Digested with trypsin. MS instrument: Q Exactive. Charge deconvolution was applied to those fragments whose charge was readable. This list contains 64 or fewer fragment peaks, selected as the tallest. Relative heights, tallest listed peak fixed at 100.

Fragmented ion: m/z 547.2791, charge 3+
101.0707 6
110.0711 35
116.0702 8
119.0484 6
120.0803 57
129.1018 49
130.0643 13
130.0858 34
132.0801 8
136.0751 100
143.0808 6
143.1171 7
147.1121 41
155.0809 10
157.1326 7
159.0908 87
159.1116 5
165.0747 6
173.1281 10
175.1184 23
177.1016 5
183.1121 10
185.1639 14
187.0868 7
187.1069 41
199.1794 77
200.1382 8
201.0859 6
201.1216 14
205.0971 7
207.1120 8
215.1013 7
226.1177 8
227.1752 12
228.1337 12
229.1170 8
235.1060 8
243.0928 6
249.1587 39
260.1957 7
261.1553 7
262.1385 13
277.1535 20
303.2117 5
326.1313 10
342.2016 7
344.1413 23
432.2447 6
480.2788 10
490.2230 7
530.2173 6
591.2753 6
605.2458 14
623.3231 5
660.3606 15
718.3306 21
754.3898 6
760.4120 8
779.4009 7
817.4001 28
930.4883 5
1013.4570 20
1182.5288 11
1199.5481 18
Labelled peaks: 110.0711 -> H immonium, 129.1018 -> y1-18, 130.0858 -> y1-17, 136.0751 -> Y immonium, 147.1121 -> y1, 159.0908 -> W immonium, 187.1069 -> internal-DV-28, 199.1794 -> a2, 201.1216 -> internal-ID-28, 215.1013 -> internal-DV, 227.1752 -> b2, 229.1170 -> internal-ID, 249.1587 -> internal-YI-28, 260.1957 -> y2, 277.1535 -> internal-YI, 342.2016 -> b3, 480.2788 -> y4, 591.2753 -> y10-18^2, 754.3898 -> y6, 1182.5288 -> y10-17, 1199.5481 -> y10
Hits: {"IIDVWGSDHHGYIK": "99%"}
Modifications: none
Mass error: +0.0 ppm
Precursor neutral mass: 1638.815 Da
Residues the ladder does not order: W5-D8, G11-Y12